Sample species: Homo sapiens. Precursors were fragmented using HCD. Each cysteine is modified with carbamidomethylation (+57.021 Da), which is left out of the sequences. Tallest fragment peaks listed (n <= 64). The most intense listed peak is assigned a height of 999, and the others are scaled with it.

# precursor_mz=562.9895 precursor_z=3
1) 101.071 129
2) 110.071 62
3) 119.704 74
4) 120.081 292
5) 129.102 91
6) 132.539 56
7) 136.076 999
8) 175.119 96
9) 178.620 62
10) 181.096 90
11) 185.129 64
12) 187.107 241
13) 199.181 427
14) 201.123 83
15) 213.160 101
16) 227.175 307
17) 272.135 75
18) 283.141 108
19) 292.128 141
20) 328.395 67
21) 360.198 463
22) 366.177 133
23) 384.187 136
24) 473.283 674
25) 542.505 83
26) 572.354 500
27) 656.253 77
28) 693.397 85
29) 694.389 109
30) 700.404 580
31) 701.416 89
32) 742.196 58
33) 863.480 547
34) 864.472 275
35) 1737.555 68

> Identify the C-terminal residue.
R = arginine.

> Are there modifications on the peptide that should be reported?
None to report.

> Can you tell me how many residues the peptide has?
Its length is 15 residues.

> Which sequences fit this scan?
1. ILTPANTLYQVIANR (99%)

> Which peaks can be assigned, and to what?
- y1, 175.119
- y3, 360.198
- y4, 473.283
- y5, 572.354
- y6, 700.404
- y7, 863.480
- b2, 227.175
- y2-NH3, 272.135
- b7-H2O, 693.397
- a2, 199.181
- internal IA, 185.129
- internal VI, 213.160
- internal PAN, 283.141
- internal YQ, 292.128
- internal TPAN, 384.187
- immonium Q, 101.071
- immonium Y, 136.076

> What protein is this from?
Neuronal cell adhesion molecule (NRCAM, Q92823), residues 456 to 470.

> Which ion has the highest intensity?
m/z 136.076, ion immonium Y, the immonium ion of tyrosine.